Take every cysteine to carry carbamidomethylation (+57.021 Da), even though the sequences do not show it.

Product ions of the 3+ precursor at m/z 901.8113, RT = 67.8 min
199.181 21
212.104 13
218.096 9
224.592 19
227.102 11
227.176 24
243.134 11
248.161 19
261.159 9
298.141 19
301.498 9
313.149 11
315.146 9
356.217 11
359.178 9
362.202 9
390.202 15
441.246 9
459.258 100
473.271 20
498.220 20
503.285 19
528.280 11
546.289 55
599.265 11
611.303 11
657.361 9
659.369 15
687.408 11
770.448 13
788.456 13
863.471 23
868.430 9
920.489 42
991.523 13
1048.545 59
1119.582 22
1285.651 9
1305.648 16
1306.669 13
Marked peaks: 248.161 -> y(2), 362.202 -> y(3), 459.258 -> y(4), 546.289 -> y(5), 659.369 -> y(6), 863.471 -> y(8), 920.489 -> y(9), 991.523 -> y(10), 1048.545 -> y(11), 1119.582 -> y(12), 1305.648 -> y(13), 227.176 -> b(2), 356.217 -> b(3), 503.285 -> b(4), 687.408 -> b(6), 788.456 -> b(7), 441.246 -> y(4)-18, 528.280 -> y(5)-18, 770.448 -> b(7)-18, 199.181 -> a(2), 212.104 -> int PN, 227.102 -> int PE, 243.134 -> int LE, 261.159 -> int FL, 298.141 -> int PEA, 313.149 -> int PNT, 315.146 -> int WAG, 390.202 -> int LEF, 498.220 -> int PEAAE, 611.303 -> int PEAAEI
Likeliest peptide: LLEFLATPEAAEIWAGAGGFLSPNTK [confident, 99%]
Monoisotopic mass: 2702.3956 Da
Intensity explained: 84%
Bond coverage: 16 of 25
Precursor neutral mass: 2702.412 Da
Order not fixed by the main ion series: L5-A6, P8-I13, G19-F20, T25-K26

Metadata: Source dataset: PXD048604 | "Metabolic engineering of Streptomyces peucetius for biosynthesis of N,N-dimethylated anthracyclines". Source organism: Streptomyces peucetius subsp. caesius. enzyme=trypsin. Spectra were recorded on Q Exactive HF using HCD fragmentation.